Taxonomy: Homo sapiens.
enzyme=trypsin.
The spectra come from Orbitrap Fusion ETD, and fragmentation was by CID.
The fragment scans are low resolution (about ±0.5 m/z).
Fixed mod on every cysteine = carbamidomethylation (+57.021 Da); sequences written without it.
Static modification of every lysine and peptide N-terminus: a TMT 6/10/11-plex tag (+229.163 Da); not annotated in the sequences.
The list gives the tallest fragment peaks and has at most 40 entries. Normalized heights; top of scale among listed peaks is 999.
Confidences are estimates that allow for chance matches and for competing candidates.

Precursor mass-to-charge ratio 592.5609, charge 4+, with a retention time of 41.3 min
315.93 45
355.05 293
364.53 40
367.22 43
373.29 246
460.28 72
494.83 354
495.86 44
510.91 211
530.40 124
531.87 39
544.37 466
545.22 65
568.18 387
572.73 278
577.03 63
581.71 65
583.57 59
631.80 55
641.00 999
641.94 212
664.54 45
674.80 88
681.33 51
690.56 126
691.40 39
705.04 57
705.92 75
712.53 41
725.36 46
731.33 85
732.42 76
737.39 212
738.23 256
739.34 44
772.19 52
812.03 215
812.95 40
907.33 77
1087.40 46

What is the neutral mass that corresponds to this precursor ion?
That works out to 2366.214 Da: (m/z − 1.00728) × 4.

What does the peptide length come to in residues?
Peptide length = 13 residues.

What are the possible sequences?
DREDY(ph)VPYTGEKK 99%

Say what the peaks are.
  460.28 y4++
  510.91 y5++
  641.00 y7++
  690.56 y8++
  812.03 y9++
  373.29 b4++
  494.83 b5++
  1087.40 b6+
  544.37 b6++